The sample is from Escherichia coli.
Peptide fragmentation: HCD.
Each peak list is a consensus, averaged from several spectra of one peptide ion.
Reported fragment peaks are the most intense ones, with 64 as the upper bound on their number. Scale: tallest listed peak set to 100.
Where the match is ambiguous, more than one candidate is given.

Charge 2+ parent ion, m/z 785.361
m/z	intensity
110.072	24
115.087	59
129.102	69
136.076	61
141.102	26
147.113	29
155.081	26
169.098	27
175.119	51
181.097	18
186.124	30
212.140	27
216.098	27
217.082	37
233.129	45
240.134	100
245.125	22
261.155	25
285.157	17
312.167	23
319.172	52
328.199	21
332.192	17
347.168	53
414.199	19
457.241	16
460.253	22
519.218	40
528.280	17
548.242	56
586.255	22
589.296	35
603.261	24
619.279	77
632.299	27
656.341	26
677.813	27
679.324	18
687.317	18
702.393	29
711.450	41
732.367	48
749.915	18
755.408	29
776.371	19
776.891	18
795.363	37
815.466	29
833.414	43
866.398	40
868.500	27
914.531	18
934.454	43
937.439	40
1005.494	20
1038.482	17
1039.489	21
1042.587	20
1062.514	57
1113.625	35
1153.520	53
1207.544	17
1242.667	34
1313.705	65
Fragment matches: y1+ +R at 175.119; y3+ +GS at 319.172; y6+ +GGD at 548.242; y7+ +A at 619.279; y8+ +I at 732.367; y9+ +T at 833.414; y10+ +T at 934.454; y11+ +A at 1005.494; y12+ +G at 1062.514; y14++ +PY(diox) at 677.813; b3+ +GGT at 216.098; y2-NH3+ at 245.125; immonium Y at 136.076
What it could be:
#1 GGTPY(diox)GATTIAGGDGSR | 0.99
Elemental formula: C63H100N20O27 | Calculated mass: 1568.7067 Da | Matched intensity: 27% | From protein: NAD(P)H dehydrogenase (quinone) (wrbA, P0A8G6) | Taxon: Escherichia coli | Residues whose order the peaks leave open: G1-T3, P4-Y5, G12-D14, G15-S16